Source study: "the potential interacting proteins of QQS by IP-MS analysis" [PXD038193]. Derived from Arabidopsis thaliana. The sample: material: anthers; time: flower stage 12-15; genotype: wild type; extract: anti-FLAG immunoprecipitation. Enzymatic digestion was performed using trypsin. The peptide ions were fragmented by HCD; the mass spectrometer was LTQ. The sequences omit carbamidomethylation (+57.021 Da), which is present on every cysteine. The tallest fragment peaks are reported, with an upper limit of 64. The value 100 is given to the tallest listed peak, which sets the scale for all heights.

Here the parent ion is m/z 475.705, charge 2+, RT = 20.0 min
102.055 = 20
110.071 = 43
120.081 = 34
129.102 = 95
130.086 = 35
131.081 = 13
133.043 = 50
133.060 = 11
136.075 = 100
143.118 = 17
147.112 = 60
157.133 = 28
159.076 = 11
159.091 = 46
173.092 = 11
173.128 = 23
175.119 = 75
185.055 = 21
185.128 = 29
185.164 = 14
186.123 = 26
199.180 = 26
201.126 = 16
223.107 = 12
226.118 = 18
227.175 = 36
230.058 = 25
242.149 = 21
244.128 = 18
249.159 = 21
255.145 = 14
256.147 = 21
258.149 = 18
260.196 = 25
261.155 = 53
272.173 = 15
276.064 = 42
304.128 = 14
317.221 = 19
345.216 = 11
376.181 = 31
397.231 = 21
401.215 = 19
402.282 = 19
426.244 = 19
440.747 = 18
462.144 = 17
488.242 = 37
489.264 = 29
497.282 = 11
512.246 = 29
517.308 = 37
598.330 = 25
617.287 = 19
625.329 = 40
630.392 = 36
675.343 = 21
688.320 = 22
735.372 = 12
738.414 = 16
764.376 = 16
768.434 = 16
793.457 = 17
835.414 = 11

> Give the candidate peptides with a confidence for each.
CDWLDNK
Confidence in the match: very high, 99%

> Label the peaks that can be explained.
y1-H2O 129.10 | y1-NH3 130.09 | a1 133.04 | y1 147.11 | imm. W 159.09 | y2-NH3 244.13 | y2 261.16 | b2 276.06 | y3 376.18 | b3 462.14 | y4 489.26 | y5 675.34

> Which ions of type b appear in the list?
b2 and b3.